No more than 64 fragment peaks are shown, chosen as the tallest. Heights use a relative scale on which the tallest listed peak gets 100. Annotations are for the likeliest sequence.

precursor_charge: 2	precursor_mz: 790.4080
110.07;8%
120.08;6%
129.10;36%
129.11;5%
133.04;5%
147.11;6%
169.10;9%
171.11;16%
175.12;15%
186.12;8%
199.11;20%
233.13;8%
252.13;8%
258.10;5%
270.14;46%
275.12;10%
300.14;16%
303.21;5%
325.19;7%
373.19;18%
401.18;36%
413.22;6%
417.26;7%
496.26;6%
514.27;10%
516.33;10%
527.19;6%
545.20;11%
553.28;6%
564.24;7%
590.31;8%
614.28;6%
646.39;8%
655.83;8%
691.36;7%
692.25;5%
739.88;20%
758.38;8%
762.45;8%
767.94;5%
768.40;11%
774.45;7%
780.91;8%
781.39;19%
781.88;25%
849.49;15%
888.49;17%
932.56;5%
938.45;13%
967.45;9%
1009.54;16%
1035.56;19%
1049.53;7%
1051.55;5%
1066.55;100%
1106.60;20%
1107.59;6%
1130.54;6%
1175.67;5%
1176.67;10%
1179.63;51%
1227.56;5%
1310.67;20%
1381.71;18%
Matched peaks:
y1 +K: 147.11
y2 +R: 303.21
y3 +N: 417.26
y4 +V: 516.33
y6 +FV: 762.45
y7 +S: 849.49
y9 +GC(cam): 1066.55
y10 +I: 1179.63
y11 +M: 1310.67
y11++: 655.83
y12 +A: 1381.71
y12++: 691.36
y13++ +P: 739.88
b2 +TP: 199.11
b3 +A: 270.14
b4 +M: 401.18
b5 +I: 514.27
y1-H2O: 129.10
y9-NH3: 1049.53
b3-H2O: 252.13
b5-H2O: 496.26
b6-H2O: 553.28
a2: 171.11
a4: 373.19
precursor-H2O++: 781.39
int(PA): 169.10
int(PAM): 300.14
int(PAMI): 413.22
F immonium: 120.08
R immonium: 129.11
C(cam) immonium: 133.04
Assignment: TPAMIGC(cam)SFVVNRK
Est. probability: 99%
Modifications: carbamidomethylation on C7
Formula: C68H114N20O19S2
Precursor error: +0.2 ppm
Residues whose order the peaks leave open: G6-C7, F9-V10

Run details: The experiment used HCD for fragmentation. These are synthetic peptides, not a digest.